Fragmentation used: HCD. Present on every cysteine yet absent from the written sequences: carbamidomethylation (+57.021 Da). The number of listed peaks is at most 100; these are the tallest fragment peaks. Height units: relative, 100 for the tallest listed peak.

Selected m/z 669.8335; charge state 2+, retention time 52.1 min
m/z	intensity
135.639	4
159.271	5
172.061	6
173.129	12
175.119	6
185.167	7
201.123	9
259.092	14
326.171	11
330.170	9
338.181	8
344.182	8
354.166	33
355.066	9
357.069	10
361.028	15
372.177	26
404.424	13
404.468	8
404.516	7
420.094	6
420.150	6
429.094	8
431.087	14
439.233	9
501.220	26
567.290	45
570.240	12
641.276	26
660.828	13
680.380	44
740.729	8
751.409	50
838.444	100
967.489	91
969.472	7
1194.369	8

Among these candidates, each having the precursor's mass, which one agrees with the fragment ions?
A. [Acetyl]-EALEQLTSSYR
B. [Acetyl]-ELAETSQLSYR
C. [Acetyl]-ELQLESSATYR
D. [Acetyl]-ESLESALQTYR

Option: D; peptide: [Acetyl]-ESLESALQTYR. For the b and y ions, the match counts are 3 for A, 3 for B, 4 for C and 12 for D.

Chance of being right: 0.99
Identified fragments: b1+ (172.061) | internal SL-CO (173.129) | y1+ (175.119) | internal SL (201.123) | b2+ (259.092) | internal SLE (330.170) | y2+ (338.181) | a3+ (344.182) | b3-H2O+ (354.166) | b3+ (372.177) | y3+ (439.233) | b4+ (501.220) | y4+ (567.290) | b5-H2O+ (570.240) | b6-H2O+ (641.276) | parent-H2O++ (660.828) | y5+ (680.380) | y6+ (751.409) | y7+ (838.444) | y8+ (967.489)